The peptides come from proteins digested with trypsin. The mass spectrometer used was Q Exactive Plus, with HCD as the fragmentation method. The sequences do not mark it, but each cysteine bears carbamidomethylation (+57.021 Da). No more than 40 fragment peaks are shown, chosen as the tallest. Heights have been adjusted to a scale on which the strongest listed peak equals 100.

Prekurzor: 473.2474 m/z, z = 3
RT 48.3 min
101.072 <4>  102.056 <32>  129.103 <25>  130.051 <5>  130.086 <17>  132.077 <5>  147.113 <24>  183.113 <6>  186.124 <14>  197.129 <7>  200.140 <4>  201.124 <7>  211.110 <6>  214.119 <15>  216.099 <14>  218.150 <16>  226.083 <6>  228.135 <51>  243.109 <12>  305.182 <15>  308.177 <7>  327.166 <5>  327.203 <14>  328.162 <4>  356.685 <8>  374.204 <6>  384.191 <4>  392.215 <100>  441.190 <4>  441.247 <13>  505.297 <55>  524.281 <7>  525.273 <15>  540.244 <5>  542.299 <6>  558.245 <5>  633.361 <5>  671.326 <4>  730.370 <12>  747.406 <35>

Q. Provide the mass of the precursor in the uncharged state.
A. The neutral mass is 1416.720 Da, from (m/z − 1.00728) × 3.

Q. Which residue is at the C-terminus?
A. K (lysine).

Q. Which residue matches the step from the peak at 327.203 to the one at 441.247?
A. The distance between the peaks is 114.044, which fits the residue mass of asparagine (N), 114.043.

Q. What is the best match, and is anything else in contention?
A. INVNTENQISSAK
Reliability: confident, 99%
Other possibilities: none found

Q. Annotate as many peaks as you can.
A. 101.072 = immonium Q, 102.056 = immonium E, 129.103 = y1-18, 130.086 = y1-17, 147.113 = y1, 186.124 = NV-28 internal, 200.140 = a2, 201.124 = y2-17, 211.110 = b2-17, 214.119 = NV internal, 216.099 = NT internal, 218.150 = y2, 228.135 = b2, 243.109 = NQ internal, 305.182 = y3, 308.177 = y6-18(2+), 327.203 = b3, 328.162 = NVN internal, 374.204 = y7(2+), 392.215 = y4, 441.247 = b4, 505.297 = y5, 524.281 = b5-18, 525.273 = b5-17, 542.299 = b5, 633.361 = y6, 730.370 = y7-17, 747.406 = y7

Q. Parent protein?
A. Probable fructose-bisphosphate aldolase (fbaA, P13243, Bacillus subtilis), residues 230 to 242.

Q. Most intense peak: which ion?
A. You are looking at y4 at m/z 392.215, which corresponds to the last 4 residues (SSAK), charge 1+.

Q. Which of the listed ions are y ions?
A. y1, y2, y3, y4, y5, y6 and y7.